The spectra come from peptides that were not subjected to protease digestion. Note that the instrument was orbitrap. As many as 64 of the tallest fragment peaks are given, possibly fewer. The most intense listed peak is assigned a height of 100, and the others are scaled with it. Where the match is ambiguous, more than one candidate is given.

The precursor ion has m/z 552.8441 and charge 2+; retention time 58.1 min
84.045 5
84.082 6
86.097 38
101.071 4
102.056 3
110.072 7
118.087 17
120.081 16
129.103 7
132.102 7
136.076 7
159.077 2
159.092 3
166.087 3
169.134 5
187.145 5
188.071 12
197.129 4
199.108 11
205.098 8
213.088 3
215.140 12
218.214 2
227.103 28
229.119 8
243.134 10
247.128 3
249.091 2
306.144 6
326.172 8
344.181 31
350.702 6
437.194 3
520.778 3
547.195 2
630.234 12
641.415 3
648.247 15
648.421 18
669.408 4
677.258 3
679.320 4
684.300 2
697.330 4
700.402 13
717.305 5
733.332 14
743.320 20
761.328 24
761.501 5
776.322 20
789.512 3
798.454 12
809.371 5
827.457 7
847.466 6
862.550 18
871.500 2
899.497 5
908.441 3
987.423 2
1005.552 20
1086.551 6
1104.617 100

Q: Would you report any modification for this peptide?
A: The answer is no.

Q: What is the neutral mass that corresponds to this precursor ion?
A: 1103.674 Da, the result of (m/z minus 1.00728) times 2.

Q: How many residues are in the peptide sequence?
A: 9 residues long.

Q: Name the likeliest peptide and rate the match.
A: LETIFVRKV [99%]

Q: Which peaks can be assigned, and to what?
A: 86.097 -> Imm-L/I; 344.181 -> b3; 862.550 -> y7; 648.421 -> y5; 118.087 -> y1; 120.081 -> Imm-F; 215.140 -> a2; 243.134 -> b2; 326.172 -> b3-H2O; 84.082 -> Imm-K-NH3; 84.045 -> Imm-E-H2O; 761.501 -> y6; 102.056 -> Imm-E

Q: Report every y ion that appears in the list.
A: y1, y5, y6 and y7.